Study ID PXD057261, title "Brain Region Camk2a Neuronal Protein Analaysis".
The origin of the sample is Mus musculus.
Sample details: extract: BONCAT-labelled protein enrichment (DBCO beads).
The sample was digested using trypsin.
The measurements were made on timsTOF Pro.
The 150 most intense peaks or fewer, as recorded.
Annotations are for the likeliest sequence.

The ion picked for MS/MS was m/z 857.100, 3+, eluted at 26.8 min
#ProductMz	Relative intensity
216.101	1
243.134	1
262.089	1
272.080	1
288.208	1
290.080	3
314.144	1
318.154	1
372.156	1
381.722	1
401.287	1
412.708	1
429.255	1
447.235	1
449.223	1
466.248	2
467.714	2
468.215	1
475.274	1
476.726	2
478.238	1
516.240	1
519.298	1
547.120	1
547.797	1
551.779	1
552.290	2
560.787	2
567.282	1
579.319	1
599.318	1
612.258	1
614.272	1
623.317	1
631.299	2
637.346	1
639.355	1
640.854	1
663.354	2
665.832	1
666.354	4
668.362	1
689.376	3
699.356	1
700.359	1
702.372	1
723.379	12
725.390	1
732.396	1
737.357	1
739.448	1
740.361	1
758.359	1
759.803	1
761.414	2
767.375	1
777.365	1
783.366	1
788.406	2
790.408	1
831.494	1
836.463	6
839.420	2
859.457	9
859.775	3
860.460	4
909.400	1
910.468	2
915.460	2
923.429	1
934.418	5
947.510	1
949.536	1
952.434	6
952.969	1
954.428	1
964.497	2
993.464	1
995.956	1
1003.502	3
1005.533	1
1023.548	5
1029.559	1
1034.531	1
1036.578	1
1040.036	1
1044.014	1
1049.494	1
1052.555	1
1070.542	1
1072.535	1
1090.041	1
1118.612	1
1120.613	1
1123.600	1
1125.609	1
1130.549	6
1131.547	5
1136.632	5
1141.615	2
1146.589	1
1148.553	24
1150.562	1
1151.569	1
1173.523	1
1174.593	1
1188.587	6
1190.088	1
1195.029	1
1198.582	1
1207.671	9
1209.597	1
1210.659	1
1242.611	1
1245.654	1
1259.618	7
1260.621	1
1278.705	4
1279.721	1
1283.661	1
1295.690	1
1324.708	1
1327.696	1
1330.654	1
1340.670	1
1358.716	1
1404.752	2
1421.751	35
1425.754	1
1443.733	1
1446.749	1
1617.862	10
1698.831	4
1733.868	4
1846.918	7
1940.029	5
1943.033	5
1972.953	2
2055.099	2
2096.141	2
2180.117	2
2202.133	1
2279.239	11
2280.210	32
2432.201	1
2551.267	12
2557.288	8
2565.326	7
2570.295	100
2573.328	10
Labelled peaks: 262.089 (a2+), 290.080 (b2+), 449.223 (y4-NH3+), 466.248 (y4+), 467.714 (b8-H2O++), 468.215 (b8-H2O++ isotope), 475.274 (y9++), 476.726 (b8++), 516.240 (b9-H2O++), 579.319 (y5+), 612.258 (b5-H2O+), 623.317 (b11++), 663.354 (int PSRPPQ), 666.354 (y6+), 702.372 (y14-H2O++), 723.379 (y7+), 758.359 (b14-H2O++), 767.375 (b14++), 836.463 (y8+), 915.460 (b17-NH3++), 934.418 (b8-H2O+), 949.536 (y9+), 952.434 (b8+), 1036.578 (y10+), 1040.036 (y20-NH3++), 1044.014 (b20-NH3++), 1049.494 (b9+), 1123.600 (y11+), 1130.549 (b10-H2O+), 1131.547 (b10-H2O+ isotope), 1148.553 (b10+), 1210.659 (y12+), 1324.708 (y13+), 1421.751 (y14+), 1617.862 (y16+), 1846.918 (b17+), 1940.029 (y19+), 1972.953 (b19-H2O+), 2096.141 (y20+), 2280.210 (y22+)
Call: EC[Carbamidomethyl]PSRPPQPVPNSSSLLGSLFGSR
Confidence: near certain
Also possible: none found
Molecular formula: C110H177N33O36S; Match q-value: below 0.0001; Source protein: IQ motif and Sec7 domain 1 (Iqsec1, E9PUA3)